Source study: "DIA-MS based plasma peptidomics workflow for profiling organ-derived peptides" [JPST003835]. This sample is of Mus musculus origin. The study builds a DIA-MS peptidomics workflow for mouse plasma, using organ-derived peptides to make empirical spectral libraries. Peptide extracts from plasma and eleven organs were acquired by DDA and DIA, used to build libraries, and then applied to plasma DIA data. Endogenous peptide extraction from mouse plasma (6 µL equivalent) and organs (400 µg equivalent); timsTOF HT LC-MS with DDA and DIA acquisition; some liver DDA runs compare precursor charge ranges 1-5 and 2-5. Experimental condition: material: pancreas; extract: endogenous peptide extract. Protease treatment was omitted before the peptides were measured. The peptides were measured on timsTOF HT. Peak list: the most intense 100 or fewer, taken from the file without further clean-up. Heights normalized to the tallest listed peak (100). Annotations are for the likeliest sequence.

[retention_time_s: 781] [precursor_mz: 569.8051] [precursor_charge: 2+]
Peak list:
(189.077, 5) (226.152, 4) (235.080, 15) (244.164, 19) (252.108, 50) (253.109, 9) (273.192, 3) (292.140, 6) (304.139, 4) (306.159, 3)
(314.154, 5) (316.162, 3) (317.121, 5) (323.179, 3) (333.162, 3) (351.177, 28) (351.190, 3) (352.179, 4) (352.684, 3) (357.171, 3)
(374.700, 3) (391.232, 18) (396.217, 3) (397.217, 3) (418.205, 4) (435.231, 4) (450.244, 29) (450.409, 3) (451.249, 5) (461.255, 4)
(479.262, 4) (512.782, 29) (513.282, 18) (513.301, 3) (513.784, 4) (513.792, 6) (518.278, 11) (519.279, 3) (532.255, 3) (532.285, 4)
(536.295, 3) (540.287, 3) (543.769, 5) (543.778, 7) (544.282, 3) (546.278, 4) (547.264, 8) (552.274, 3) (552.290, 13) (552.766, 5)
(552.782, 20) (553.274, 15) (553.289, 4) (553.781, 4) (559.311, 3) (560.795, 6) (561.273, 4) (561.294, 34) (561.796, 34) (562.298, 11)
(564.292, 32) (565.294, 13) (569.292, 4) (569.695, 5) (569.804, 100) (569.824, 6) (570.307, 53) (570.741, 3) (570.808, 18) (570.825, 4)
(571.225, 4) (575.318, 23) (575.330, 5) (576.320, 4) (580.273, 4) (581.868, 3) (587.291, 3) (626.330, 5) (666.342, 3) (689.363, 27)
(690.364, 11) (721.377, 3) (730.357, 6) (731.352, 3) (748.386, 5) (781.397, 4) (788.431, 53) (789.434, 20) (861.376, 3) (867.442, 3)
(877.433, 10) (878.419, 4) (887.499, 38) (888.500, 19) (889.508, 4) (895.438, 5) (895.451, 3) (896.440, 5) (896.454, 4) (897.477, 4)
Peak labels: 244.16 (y2 +PK); 391.23 (y3 +F); 575.32 (y5 +PS); 689.36 (y6 +N); 788.43 (y7 +V); 887.50 (y8 +V); 512.78 (y9++ +H); 252.11 (b2 +NH); 351.18 (b3 +V); 450.24 (b4 +V); 564.29 (b5 +N); 895.44 (b8 +PSF); 235.08 (b2-NH3); 333.16 (b3-H2O); 546.28 (b5-H2O); 547.26 (b5-NH3); 730.36 (b7-H2O); 877.43 (b8-H2O); 878.42 (b8-NH3); 323.18 (a3); 536.30 (a5); 867.44 (a8); 560.80 (precursor-H2O++); 561.29 (precursor-NH3++); 569.80 (precursor++); 253.11 (b2 isotope); 352.18 (b3 isotope); 451.25 (b4 isotope); 513.28 (y9++ isotope); 513.78 (y9++ 2nd isotope); 561.80 (precursor-NH3++ isotope); 562.30 (precursor-NH3++ 2nd isotope); 565.29 (b5 isotope); 570.31 (precursor++ isotope); 570.81 (precursor++ 2nd isotope); 576.32 (y5 isotope); 690.36 (y6 isotope); 789.43 (y7 isotope); 888.50 (y8 isotope); 889.51 (y8 2nd isotope); 896.44 (b8 isotope)
Candidates, best first:
- NHVVNPSFPK, 0.99
Mods: none; Error: +2.2 ppm; Bonds covered: 7 of 9; Protein match: Inactive pancreatic lipase-related protein 1 (Pnliprp1, Q5BKQ4)